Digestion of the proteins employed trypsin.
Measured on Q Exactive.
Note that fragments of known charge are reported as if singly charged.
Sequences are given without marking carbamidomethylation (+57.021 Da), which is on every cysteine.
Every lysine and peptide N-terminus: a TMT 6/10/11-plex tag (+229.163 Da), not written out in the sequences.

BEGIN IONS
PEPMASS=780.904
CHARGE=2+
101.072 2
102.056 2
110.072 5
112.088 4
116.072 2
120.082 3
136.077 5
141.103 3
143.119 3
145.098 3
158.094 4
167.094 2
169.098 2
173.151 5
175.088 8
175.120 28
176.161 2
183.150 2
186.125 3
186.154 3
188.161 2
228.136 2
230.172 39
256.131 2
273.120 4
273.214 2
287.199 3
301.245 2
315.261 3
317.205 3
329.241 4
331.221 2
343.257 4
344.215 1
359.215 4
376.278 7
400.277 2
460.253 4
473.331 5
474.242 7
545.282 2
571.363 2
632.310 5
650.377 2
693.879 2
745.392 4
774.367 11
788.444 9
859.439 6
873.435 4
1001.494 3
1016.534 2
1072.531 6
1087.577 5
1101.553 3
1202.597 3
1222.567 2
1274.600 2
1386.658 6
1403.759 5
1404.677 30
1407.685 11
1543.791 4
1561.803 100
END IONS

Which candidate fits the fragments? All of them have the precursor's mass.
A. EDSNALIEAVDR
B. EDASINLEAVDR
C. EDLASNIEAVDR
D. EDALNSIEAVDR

The answer is B.

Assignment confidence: 0.99
Peak assignments: 175.120 [y1], 460.253 [y4], 1016.534 [y9], 1087.577 [y10], 1202.597 [y11], 359.215 [b1], 474.242 [b2], 545.282 [b3], 632.310 [b4], 745.392 [b5], 859.439 [b6], 1101.553 [b8], 158.094 [y1-NH3], 273.120 [y2-NH3], 331.221 [a1], 102.056 [imm. E], 112.088 [imm. R-NH3], 230.172 [tag ion]